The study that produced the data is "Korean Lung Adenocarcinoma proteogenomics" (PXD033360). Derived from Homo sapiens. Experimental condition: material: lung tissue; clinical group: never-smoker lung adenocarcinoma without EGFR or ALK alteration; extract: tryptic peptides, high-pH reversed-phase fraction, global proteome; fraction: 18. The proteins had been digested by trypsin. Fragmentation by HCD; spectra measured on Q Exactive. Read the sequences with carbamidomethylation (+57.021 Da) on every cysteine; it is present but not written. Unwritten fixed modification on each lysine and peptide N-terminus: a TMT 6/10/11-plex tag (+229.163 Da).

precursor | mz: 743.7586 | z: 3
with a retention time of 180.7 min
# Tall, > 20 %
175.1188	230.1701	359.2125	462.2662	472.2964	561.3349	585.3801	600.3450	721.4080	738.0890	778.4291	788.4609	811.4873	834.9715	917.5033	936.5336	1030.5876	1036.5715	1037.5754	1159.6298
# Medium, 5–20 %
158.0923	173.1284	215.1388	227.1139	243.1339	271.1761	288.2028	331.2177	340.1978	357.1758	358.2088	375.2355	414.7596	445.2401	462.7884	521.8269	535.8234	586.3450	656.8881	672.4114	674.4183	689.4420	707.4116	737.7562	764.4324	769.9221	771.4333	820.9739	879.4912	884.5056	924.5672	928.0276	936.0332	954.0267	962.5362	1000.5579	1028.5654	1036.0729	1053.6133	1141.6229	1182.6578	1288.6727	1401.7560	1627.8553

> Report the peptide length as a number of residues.
Residues: 17.

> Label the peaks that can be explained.
- y1-NH3, 158.0923
- y1, 175.1188
- LE-CO internal, 215.1388
- whole tag, 230.1701
- LE internal, 243.1339
- y2-NH3, 271.1761
- y2, 288.2028
- a1, 331.2177
- LEN internal, 357.1758
- y3-NH3, 358.2088
- b1, 359.2125
- y3, 375.2355
- b5²⁺, 414.7596
- y4-NH3, 445.2401
- y4, 462.2662
- b6-NH3²⁺, 462.7884
- b2, 472.2964
- b7²⁺, 535.8234
- y5, 561.3349
- b3, 585.3801
- b8²⁺, 600.3450
- b9²⁺, 656.8881
- b4, 672.4114
- y6, 674.4183
- b10²⁺, 721.4080
- precursor-H2O³⁺, 737.7562
- precursor-NH3³⁺, 738.0890
- b11-NH3²⁺, 769.9221
- y7-NH3, 771.4333
- b11²⁺, 778.4291
- y7, 788.4609
- b5-NH3, 811.4873
- b12²⁺, 834.9715
- y15²⁺, 879.4912
- b13²⁺, 884.5056
- y8, 917.5033
- b6-NH3, 924.5672
- b14²⁺, 928.0276
- y16²⁺, 936.0332
- y16²⁺ iso1, 936.5336
- b15-H2O²⁺, 962.5362
- y9, 1030.5876
- b7-NH3, 1053.6133
- y10-H2O, 1141.6229
- y10, 1159.6298
- b8-NH3, 1182.6578
- y11, 1288.6727
- y12, 1401.7560
- y14-NH3, 1627.8553

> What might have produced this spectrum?
ELLSRLEELENLVSSLR
Assignment confidence: very high